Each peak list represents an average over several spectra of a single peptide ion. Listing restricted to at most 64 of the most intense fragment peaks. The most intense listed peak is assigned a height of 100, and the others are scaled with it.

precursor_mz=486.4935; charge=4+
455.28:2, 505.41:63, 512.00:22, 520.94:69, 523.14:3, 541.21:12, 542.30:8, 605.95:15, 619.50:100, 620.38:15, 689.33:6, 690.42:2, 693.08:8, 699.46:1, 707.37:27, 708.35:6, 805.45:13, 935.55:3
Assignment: KIDDSFVEINKDS[Phospho]PKK
Confidence in the match: 90%
Mods: phosphorylation on S13
Monoisotopic mass: 1941.9449 Da
Explained intensity: 77%
Order not shown by the fragments: I2-S5, I9-K16
Matched peaks: 619.50 (y10 2+) | 520.94 (y9-H3PO4 2+) | 505.41 (y8 2+) | 605.95 (y15 3+) | 805.45 (b7) | 541.21 (b5-H2O) | 693.08 (y11 2+) | 689.33 (b6-NH3) | 690.42 (b6-NH3 M+1)

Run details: Derived from Plasmodium falciparum. Fragmentation used: CID. The fragment scans are low resolution (about ±0.5 m/z).